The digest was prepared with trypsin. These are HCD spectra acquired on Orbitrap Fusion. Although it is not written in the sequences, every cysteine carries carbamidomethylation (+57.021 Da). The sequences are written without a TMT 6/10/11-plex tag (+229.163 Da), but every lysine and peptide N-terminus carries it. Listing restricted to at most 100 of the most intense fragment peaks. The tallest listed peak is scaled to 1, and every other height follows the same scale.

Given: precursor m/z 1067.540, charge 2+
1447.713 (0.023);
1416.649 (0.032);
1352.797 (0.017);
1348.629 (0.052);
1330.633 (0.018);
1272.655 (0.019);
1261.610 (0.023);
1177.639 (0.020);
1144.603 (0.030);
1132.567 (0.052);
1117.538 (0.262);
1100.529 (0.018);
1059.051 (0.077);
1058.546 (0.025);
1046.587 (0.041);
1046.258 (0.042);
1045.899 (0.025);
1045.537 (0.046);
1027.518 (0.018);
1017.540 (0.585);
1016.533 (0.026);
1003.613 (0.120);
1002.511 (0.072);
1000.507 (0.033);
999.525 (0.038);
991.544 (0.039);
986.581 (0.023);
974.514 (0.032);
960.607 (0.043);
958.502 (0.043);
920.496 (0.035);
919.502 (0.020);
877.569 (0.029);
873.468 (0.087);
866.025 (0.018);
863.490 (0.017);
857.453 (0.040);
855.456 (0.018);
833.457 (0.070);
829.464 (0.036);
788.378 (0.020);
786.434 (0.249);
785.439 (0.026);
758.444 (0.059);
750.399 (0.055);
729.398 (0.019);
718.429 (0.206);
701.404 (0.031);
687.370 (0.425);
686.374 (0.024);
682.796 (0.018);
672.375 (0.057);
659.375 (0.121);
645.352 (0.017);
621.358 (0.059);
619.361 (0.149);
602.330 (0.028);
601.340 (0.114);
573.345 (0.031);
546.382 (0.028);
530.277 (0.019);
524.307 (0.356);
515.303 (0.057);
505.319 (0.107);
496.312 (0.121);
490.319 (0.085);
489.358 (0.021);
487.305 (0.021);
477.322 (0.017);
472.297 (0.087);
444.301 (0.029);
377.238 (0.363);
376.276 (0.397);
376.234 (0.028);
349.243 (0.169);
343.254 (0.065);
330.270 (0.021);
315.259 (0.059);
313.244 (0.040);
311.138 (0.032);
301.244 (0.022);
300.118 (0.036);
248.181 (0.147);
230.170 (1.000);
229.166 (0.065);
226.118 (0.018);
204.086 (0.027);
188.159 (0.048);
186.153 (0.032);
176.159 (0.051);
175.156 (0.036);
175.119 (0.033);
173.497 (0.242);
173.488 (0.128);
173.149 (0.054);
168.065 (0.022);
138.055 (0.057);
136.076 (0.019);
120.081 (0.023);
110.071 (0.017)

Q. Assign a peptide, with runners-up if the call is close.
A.
#1 FFYVSEDPSDVNEK, confident

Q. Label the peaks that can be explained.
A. whole tag (230.17); y7 (1017.54); b3 (687.37); y1 (376.28); b1 (377.24); b2 (524.31); b7 (1117.54); b4 (786.43); y4 (718.43); a1 (349.24); y3 (619.36); a3 (659.38); a2 (496.31); y2 (505.32); b5 (873.47); b6 (1002.51); y5 (833.46); a4 (758.44); y10 (1348.63); y8 (1132.57); y7-H2O (999.53); internal DPS (300.12); y6 (920.50); y7-NH3 (1000.51); internal FY (311.14); b10 (1416.65); a6 (974.51); y4-NH3 (701.40); y3-NH3 (602.33); imm. F (120.08); y9 (1261.61); y11 (1447.71); y2-H2O (487.31); imm. Y (136.08); y10-H2O (1330.63); b5-H2O (855.46)
Apparently also in the isolation window: LEEAGGATSVQIEMNK (2+), giving b2 (472.30); y2 (490.32); b3 (601.34); y3 (621.36); b4 (672.38); b5 (729.40); y4 (750.40); b7 (857.45); y5 (863.49); b8 (958.50); y6 (991.54); b9 (1045.54); b10 (1144.60); y8 (1177.64); b11 (1272.66)